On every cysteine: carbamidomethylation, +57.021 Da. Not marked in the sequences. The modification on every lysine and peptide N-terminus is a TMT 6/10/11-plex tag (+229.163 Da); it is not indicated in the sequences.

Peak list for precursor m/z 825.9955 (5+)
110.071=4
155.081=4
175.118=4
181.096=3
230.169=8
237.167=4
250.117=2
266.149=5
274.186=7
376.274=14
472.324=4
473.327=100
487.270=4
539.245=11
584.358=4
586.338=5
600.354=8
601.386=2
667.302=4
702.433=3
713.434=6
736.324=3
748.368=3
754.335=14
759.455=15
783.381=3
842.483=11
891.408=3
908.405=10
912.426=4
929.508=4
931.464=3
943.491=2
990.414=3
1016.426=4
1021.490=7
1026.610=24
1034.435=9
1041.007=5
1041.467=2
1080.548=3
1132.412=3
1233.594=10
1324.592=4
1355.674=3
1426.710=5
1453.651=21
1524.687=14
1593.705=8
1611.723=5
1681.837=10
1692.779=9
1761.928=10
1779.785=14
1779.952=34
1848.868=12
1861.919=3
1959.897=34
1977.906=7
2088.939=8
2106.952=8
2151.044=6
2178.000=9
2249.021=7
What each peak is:
* 110.071 = imm. H
* 155.081 = int(PG)
* 230.169 = cleaved tag
* 237.167 = y(2)++
* 266.149 = int(APP)
* 376.274 = y(1)
* 473.327 = y(2)
* 487.270 = b(3)-H3PO4
* 539.245 = int(PPATGD)
* 584.358 = y(3)-NH3
* 586.338 = b(4)-H3PO4
* 601.386 = y(3)
* 702.433 = y(4)
* 754.335 = b(11)-NH3++
* 759.455 = y(5)
* 783.381 = b(5)
* 912.426 = b(6)
* 943.491 = b(7)-H3PO4
* 1026.610 = y(8)
* 1041.467 = b(7)
* 1080.548 = b(8)-H3PO4
* 1355.674 = b(10)-H3PO4
* 1426.710 = b(11)-H3PO4
* 1453.651 = b(10)
* 1524.687 = b(11)
* 1593.705 = b(12)-H2O
* 1611.723 = b(12)
* 1692.779 = b(13)-H2O
* 1761.928 = y(16)-H2O
* 1779.952 = y(16)
* 1977.906 = b(16)-H3PO4
* 2106.952 = b(17)-H3PO4
* 2178.000 = b(18)-H3PO4
* 2249.021 = b(19)-H3PO4
Candidates, best first: {"TSS(ph)VVEEHFQASVS(ph)PTEAAPPATGDQSPGLGTQPK": "long shot", "TS(ph)SVVEEHFQASVS(ph)PTEAAPPATGDQSPGLGTQPK": "long shot", "TSS(ph)VVEEHFQAS(ph)VSPTEAAPPATGDQSPGLGTQPK": "long shot", "TS(ph)SVVEEHFQAS(ph)VSPTEAAPPATGDQSPGLGTQPK": "long shot"}
Same sequence; the site is what is uncertain.
Protein match: Zinc finger ZZ-type and EF-hand domain-containing protein 1 (ZZEF1, O43149)
Position in protein: 1462-1496
Protein's organism: Homo sapiens

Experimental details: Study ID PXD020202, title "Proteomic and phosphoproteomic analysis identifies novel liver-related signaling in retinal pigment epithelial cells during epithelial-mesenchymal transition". Sample: Homo sapiens. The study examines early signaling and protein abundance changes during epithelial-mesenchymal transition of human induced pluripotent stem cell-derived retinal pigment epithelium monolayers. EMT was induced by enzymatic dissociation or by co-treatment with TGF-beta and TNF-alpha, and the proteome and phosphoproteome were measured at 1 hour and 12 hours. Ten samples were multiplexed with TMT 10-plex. Conditions of this sample: strain: hiPSC-derived retinal pigment epithelium (from IMR-90 fibroblast iPSCs); material: cells. Protease for the digest: trypsin. Data acquired on Q Exactive. Fragment m/z values are singly charged equivalents where a charge could be assigned, and as recorded otherwise.